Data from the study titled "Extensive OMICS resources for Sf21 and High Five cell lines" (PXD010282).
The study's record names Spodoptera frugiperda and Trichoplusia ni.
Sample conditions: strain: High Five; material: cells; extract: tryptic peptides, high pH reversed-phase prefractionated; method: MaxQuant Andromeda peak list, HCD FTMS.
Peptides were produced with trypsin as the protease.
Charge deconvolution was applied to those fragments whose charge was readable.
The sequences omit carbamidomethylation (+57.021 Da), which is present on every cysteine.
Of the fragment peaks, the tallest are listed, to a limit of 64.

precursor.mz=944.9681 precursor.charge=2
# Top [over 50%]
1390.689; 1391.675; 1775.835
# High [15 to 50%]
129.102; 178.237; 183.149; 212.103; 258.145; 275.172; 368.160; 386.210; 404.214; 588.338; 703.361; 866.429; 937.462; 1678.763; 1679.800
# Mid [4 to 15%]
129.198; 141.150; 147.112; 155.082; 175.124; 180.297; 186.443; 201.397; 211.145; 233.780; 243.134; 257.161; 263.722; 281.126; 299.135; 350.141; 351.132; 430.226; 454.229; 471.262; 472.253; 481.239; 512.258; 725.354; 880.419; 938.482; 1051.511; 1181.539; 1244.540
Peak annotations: [(1775.835, "y17"), (1390.689, "y12"), (404.214, "y3"), (588.338, "y5"), (183.149, "a2"), (258.145, "y2-NH3"), (275.172, "y2"), (703.361, "y6"), (866.429, "y7"), (212.103, "int PGG"), (386.210, "y3-H2O"), (937.462, "y8"), (129.102, "y1-H2O"), (147.112, "y1"), (1051.511, "y9"), (257.161, "y2-H2O"), (299.135, "int PGGS"), (481.239, "b6-H2O"), (454.229, "int PLEN"), (211.145, "b2"), (155.082, "int PG"), (243.134, "int LE")]
Peptide call: LPGGSSPLENAYDAIEQK
Match confidence: confident
Close rivals: nothing close
Modified residues: none; Molecular formula: C82H129N21O30; Monoisotopic mass: 1887.9214 Da; Mass error: +0.1 ppm; Intensity explained: 61%; Species: Trichoplusia ni; Residues the ladder does not order: G3-S6, P7-E9, A14-I15